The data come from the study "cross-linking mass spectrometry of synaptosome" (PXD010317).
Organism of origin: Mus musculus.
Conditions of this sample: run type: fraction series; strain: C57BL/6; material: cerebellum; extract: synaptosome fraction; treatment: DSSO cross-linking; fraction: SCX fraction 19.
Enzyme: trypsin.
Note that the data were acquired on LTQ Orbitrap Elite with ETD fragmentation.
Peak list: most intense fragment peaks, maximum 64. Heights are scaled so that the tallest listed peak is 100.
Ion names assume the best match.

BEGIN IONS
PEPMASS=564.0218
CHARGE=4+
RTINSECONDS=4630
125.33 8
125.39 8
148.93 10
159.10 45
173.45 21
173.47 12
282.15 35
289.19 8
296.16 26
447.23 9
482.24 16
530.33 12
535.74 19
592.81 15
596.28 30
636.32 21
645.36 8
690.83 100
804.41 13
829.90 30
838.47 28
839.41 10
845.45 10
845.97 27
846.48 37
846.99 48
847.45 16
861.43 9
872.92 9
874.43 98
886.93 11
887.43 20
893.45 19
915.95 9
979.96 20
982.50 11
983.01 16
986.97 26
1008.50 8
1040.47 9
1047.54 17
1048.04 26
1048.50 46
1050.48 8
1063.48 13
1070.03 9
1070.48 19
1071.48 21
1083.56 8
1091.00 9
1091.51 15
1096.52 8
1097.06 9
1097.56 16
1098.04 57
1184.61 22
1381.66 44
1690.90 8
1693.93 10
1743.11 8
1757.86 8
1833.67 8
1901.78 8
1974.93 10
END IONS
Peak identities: 159.10 z1 +R; 296.16 z2 +H; 482.24 z3 +W; 596.28 z4 +N; 1070.48 z8; 535.74 z8^2+; 690.83 z11^2+ +RPG; 986.97 z17^2+; 282.15 c2 +YT; 874.43 c8; 1184.61 c11 +RPG; 592.81 c11^2+; 636.32 c12^2+ +S; 829.90 c15^2+ +C[+57.0215]IN; 886.93 c16^2+ +N; 979.96 c17^2+ +W; 1048.50 c18^2+ +H; 1071.48 z8+1; 1381.66 z11+1; 887.43 c16^2+ isotope
Sequence: YTDPVPSPRPGSC[+57.0215]INNWHR, probability 90%
Elemental formula: C98H145N31O29S; Explained intensity: 51%; Bonds covered: 8 of 18; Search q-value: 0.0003; Protein: Semaphorin-4C (Sema4c, Q64151); Residues: 358-376; Species: Mus musculus